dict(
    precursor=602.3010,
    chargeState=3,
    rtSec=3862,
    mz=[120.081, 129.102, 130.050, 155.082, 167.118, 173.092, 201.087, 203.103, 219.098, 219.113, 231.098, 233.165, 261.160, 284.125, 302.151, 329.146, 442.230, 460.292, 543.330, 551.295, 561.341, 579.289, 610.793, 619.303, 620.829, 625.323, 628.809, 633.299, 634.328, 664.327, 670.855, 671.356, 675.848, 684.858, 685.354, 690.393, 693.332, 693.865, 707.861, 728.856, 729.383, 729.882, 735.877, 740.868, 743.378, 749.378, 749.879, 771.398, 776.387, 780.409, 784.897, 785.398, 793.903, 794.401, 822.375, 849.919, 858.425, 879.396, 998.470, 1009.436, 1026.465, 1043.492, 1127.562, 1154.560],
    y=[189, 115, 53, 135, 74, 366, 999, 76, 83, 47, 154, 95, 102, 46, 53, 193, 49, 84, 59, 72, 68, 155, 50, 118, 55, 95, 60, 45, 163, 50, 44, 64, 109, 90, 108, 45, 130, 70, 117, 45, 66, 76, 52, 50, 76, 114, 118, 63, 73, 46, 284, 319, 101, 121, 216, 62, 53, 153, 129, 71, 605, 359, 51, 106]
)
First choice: AEQLHNEGFKLFATEA - very high
PTMs: none
Molecular formula: C81H121N21O26
Matched intensity: 68%
Bond coverage: 14 of 15
Source protein: Carbamoyl-phosphate synthase [ammonia], mitochondrial (CPS1, P31327)
Protein positions: 1378-1393
Species: Homo sapiens
Residues the ladder does not order: A1-E2
Peak labels: immonium F (120.081) | a2 (173.092) | b2 (201.087) | int TE-CO (203.103) | y2 (219.098) | int FA (219.113) | int TE (231.098) | int LF-CO (233.165) | int LF (261.160) | b3 (329.146) | b4 (442.230) | int KLFA (460.292) | a5 (551.295) | b5 (579.289) | b11-H2O²⁺ (625.323) | b11²⁺ (634.328) | b6 (693.332) | b12²⁺ (707.861) | b13²⁺ (743.378) | b14-H2O²⁺ (784.897) | b14-H2O²⁺ M+1 (785.398) | b14²⁺ (793.903) | y14-NH3²⁺ (794.401) | b7 (822.375) | b15-NH3²⁺ (849.919) | b15²⁺ (858.425) | b8 (879.396) | a9 (998.470) | b9-NH3 (1009.436) | b9 (1026.465) | b10 (1154.560)

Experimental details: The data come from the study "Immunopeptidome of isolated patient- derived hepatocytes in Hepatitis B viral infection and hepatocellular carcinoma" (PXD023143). The sample under study is from Homo sapiens. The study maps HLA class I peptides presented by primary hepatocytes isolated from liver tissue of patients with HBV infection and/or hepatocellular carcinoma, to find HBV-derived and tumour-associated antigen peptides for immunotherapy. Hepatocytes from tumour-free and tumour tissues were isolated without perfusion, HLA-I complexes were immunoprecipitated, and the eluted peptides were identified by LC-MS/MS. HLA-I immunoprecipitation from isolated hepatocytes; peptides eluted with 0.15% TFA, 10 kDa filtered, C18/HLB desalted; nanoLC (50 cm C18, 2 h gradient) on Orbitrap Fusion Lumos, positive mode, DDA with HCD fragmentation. Sample conditions: extract: HLA-I bound peptides (immunoprecipitation). Note that the peptides were measured with no protease digestion. The instrument in this experiment was Orbitrap Fusion Lumos; ions were fragmented by HCD.